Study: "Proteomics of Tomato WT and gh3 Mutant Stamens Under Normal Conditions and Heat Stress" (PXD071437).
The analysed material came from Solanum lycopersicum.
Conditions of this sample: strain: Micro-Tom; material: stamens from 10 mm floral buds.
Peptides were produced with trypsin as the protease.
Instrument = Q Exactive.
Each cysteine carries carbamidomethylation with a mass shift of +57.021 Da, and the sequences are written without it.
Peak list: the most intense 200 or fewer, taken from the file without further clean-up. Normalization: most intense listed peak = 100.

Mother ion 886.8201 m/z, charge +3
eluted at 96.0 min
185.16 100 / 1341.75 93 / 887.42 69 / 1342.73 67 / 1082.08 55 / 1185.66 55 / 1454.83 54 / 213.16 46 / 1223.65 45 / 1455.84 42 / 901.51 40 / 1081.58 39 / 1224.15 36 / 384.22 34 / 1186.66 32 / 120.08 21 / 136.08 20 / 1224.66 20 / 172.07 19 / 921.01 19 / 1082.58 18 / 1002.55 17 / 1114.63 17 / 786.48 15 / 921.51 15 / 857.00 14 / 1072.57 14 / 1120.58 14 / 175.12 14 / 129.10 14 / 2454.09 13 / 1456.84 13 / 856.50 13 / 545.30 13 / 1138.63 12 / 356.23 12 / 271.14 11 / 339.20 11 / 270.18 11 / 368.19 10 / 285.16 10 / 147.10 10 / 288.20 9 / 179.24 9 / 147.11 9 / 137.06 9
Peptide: IVGNLGTYESAVLGVANVDKLQELR (prob. 99%)
Chemical formula: C117H196N32O38 | Calculated mass: 2657.4388 Da | Share of listed intensity explained: 78% | Backbone bonds with an ion: 16 of 24 | Source protein: Saccharopine dehydrogenase NADP binding domain-containing protein (LOC101268241, A0A3Q7F934) | Residues: 189-213 | Organism: Solanum lycopersicum | Measured neutral mass: 2657.438 Da
Annotation: y1+ 175.12 | y2+ 288.20 | y4+ 545.30 | y6+ 786.48 | y7+ 901.51 | y9+ 1114.63 | y10+ 1185.66 | y12+ 1341.75 | y13+ 1454.83 | y16++ 856.50 | y17++ 921.01 | y18++ 1002.55 | y20++ 1081.58 | y23++ 1223.65 | b2+ 213.16 | b3+ 270.18 | b4+ 384.22 | y20-H2O++ 1072.57 | a2+ 185.16 | a4+ 356.23 | internal GN 172.07 | internal VGN 271.14 | internal GNL 285.16 | imm. Y 136.08 | y16++ 13C 857.00 | y17++ 13C 921.51 | y20++ 13C 1082.08 | y20++ 13C2 1082.58 | y10+ 13C 1186.66 | y23++ 13C 1224.15 | y23++ 13C2 1224.66 | y13+ 13C 1455.84 | y13+ 13C2 1456.84